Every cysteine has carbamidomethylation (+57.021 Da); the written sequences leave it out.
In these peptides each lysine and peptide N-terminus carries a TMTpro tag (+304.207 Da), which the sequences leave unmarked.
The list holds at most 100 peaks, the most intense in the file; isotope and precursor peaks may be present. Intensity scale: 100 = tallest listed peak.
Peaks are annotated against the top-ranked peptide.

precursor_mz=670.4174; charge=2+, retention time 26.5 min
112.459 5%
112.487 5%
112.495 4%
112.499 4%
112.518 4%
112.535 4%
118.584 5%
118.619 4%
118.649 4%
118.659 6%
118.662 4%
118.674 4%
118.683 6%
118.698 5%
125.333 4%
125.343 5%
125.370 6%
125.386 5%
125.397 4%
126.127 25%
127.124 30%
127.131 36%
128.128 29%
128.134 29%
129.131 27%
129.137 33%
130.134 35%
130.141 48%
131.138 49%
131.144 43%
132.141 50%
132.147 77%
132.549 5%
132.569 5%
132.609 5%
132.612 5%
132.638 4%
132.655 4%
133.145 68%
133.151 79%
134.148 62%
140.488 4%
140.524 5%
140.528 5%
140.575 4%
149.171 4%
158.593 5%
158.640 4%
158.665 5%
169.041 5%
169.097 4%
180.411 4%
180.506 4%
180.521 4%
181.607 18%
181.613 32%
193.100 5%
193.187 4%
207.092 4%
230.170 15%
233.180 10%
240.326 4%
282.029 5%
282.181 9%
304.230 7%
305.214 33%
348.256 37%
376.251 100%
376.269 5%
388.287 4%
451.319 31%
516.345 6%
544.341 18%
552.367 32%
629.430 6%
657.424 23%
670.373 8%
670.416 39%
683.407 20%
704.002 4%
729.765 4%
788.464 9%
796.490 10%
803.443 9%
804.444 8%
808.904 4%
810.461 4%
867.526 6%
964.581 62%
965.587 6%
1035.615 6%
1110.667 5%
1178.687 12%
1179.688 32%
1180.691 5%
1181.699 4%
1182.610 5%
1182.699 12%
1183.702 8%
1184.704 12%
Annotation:
451.319 → y1 +K
552.367 → y2 +T
683.407 → y3 +M
796.490 → y4 +L
867.526 → y5 +A
964.581 → y6 +P
376.251 → b1 +A
544.341 → b3 +PA
657.424 → b4 +L
788.464 → b5 +M
348.256 → a1
516.345 → a3
629.430 → a4
670.416 → parent++
169.097 → internal-PA
282.181 → internal-PAL
305.214 → cleaved tag
126.127 → reporter
127.124 → reporter
127.131 → reporter
128.128 → reporter
128.134 → reporter
129.131 → reporter
129.137 → reporter
130.134 → reporter
130.141 → reporter
131.138 → reporter
131.144 → reporter
132.141 → reporter
132.147 → reporter
133.145 → reporter
133.151 → reporter
134.148 → reporter
965.587 → y6 M+1
Shortlist:
#1 APALMTK - 0.99
Formula: C48[13C]14H108N10[15N]4O15S | Monoisotopic mass: 1338.8190 Da | Precursor error: +0.9 ppm | Intensity explained: 73% | Backbone bonds with an ion: 6 of 6 | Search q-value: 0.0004 | Measured neutral mass: 1338.820 Da | Order not shown by the fragments: none

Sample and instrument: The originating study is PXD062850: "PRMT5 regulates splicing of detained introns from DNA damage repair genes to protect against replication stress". Sample origin: Homo sapiens. Sample details: material: Merkel cell carcinoma cells. Enzyme: trypsin. Tandem mass spectra were obtained on Orbitrap Eclipse by means of HCD fragmentation.